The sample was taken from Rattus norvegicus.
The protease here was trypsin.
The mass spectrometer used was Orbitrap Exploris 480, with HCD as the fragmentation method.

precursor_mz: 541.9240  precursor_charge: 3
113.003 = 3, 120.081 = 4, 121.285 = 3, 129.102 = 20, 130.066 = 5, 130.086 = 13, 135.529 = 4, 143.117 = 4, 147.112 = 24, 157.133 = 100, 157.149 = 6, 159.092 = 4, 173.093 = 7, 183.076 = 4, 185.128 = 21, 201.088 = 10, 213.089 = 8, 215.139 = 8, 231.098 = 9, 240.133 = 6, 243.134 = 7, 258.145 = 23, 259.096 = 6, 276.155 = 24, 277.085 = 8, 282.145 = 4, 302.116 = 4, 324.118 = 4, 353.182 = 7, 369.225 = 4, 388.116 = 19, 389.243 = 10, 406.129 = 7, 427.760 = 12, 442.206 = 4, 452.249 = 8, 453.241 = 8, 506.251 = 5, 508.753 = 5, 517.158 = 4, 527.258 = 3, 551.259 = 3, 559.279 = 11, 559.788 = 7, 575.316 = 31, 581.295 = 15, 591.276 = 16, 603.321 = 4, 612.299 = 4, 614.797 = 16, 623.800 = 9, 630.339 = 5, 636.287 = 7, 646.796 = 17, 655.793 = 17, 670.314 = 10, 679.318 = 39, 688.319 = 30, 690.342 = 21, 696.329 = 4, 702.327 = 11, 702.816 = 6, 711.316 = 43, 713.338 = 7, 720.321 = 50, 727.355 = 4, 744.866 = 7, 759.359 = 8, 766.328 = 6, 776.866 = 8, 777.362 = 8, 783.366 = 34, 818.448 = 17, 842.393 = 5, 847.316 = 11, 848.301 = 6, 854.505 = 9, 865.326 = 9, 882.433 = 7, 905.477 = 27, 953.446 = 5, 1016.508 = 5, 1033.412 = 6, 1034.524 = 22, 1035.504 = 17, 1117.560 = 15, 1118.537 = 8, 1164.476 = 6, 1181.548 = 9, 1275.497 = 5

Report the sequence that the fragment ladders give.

Charge 3+ and m/z 541.9240 put the neutral mass of the precursor at 1622.750 Da.

Reading from the C-terminal end, the y series starts at water plus a proton (19.018):
y1 147.112: +128.094 = K
y2 276.155: +129.043 = E
y3 389.243: +113.088 = L/I
y4 575.316: +186.073 = W
y5 690.342: +115.026 = D
y6 818.448: +128.106 = K
y7 905.477: +87.029 = S
y8 1034.524: +129.047 = E
y9 1181.548: +147.024 = M(+15.99)
The gap from the last y ion to the whole peptide (MH+) is 442.21, which corresponds to a stretch that the mass alone does not identify

Result: <gap 442.21>M[Oxidation]ESKDWLEK, incomplete where a mass is shown. L stands for leucine or isoleucine, which have the same mass.

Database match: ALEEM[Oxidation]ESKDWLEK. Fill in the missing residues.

ALEE weighs 442.206, for the gap of 442.21.
Whole peptide: calculated 1622.750 Da, measured 1622.750.

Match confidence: 0.99
Fragment matches:
mz,ion
129.102,y1-H2O
130.066,y2-NH3^2
130.086,y1-NH3
147.112,y1
157.133,a2
159.092,W immonium
185.128,b2
215.139,internal LE-CO
243.134,internal LE
258.145,y2-H2O
276.155,y2
277.085,internal EM[Oxidation]
302.116,internal DW
388.116,internal EEM[Oxidation]-H2O
389.243,y3
406.129,internal EEM[Oxidation]
453.241,y7^2
508.753,y8-H2O^2
559.279,y9-CH4SO^2
575.316,y4
591.276,y9^2
623.800,y10-CH4SO^2
646.796,y10-H2O^2
655.793,y10^2
688.319,y11-CH4SO^2
690.342,y5
711.316,y11-H2O^2
720.321,y11^2
744.866,y12-CH4SO^2
776.866,y12^2
777.362,y12^2 M+1
818.448,y6
905.477,y7
1016.508,y8-H2O
1034.524,y8
1181.548,y9
Apparently also in the isolation window: EAVAMESFAK/2 at m/z 541.76, with b2 201.088, y4 452.249, y5 581.295, y7 783.366, y8 882.433